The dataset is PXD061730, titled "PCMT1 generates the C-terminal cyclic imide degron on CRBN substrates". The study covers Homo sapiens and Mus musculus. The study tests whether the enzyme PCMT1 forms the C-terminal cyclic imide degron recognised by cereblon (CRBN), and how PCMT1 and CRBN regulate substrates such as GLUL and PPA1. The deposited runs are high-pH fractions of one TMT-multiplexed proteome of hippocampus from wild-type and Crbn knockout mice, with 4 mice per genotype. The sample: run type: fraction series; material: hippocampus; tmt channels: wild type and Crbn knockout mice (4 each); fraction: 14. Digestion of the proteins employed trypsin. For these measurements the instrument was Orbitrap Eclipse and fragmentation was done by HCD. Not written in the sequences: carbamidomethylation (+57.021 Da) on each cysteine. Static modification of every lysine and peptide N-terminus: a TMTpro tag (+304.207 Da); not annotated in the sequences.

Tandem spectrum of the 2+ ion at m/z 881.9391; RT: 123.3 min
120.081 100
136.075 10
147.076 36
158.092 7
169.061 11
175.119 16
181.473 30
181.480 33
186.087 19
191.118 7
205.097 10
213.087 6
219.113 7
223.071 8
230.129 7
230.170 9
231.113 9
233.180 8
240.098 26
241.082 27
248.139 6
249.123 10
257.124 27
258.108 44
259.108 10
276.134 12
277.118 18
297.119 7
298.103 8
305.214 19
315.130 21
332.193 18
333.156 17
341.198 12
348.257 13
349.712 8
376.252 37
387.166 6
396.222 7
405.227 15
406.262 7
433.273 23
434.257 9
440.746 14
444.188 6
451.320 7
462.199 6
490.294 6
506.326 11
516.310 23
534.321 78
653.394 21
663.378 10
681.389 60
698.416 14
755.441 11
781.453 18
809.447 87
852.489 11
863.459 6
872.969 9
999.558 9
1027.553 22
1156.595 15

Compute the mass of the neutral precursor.
By the relation M = (m/z − 1.00728) × 2, M is 1761.864 Da.

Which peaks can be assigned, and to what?
120.08 imm. F; 147.08 y1; 158.09 internal-GQ-CO; 186.09 internal-GQ; 191.12 internal-AF-CO; 205.10 internal-FG; 219.11 internal-AF; 231.11 internal-TF-H2O; 248.14 internal-FQ-CO; 249.12 internal-TF; 257.12 y2-H2O; 258.11 y2-NH3; 259.11 internal-FE-H2O; 276.13 internal-FQ; 277.12 internal-FE; 305.21 intact tag; 315.13 y3-NH3; 333.16 internal-QFG; 348.26 a1; 376.25 b1; 433.27 b2; 462.20 y4-NH3; 506.33 a3; 516.31 b3-H2O; 534.32 b3; 653.39 a4; 663.38 b4-H2O; 681.39 b4; 781.45 a5; 809.45 b5; 863.46 b6-NH3; 999.56 a7; 1027.55 b7; 1156.60 b8

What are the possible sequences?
{"AGTFQAFEQFGQQ": "high"}

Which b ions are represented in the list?
b1, b2, b3, b4, b5, b7 and b8.

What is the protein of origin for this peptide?
Spectrin alpha chain, non-erythrocytic 1 (SPTAN1, Q13813, Homo sapiens), residues 1392 to 1404 (other genes whose proteins hold it: 1).

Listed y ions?
y1.